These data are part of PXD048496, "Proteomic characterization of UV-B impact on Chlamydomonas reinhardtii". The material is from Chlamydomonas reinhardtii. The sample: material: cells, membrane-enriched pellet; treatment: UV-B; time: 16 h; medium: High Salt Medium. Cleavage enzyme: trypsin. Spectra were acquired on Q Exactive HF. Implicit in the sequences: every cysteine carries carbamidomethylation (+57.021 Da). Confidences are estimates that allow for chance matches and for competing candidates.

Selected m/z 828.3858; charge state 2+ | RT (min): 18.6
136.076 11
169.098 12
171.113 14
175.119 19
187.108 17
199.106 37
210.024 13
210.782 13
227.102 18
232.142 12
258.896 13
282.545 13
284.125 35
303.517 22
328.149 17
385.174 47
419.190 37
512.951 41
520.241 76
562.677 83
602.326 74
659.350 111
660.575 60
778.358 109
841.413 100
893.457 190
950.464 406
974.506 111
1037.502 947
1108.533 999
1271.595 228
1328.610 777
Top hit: TPEGYASGSFGPTTAGR (0.99)
Elemental formula: C71H106N20O26; Precursor mass error: -1.0 ppm; Explained intensity: 85%; Bonds covered: 11 of 16; Protein: fumarate hydratase (CHLRE_06g254400v5, A8HYA9); Location: 476-492; Organism: Chlamydomonas reinhardtii; Precursor neutral mass: 1654.757 Da; Stretches of unproven order: T1-P2, S9-F10, P12-A15
Fragment matches: 136.076 -> imm(Y), 171.113 -> a2, 175.119 -> y1, 199.106 -> b2, 227.102 -> PE internal, 232.142 -> y2, 284.125 -> PEG internal, 328.149 -> b3, 385.174 -> b4, 602.326 -> y6, 659.350 -> y7, 893.457 -> y9, 950.464 -> y10, 1037.502 -> y11, 1108.533 -> y12, 1271.595 -> y13, 1328.610 -> y14